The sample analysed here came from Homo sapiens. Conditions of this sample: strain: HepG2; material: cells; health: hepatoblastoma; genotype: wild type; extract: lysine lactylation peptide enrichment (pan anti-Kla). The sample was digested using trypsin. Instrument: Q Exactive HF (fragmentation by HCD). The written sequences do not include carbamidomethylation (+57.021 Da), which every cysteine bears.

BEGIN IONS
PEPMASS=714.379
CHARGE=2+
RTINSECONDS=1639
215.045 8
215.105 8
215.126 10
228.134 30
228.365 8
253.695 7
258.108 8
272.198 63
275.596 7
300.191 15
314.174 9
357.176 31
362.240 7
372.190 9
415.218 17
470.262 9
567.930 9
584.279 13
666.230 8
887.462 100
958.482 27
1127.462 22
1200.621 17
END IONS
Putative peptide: VQELAPASGEK[+72.0211]AR
Match confidence: 0.35
Could also be: something else 0.65
Measured neutral mass: 1426.743 Da
Peaks accounted for:
  228.134 b2
  258.108 int(QE)
  314.174 int(ELA)
  357.176 b3
  470.262 b4
  887.462 y8
  1200.621 y11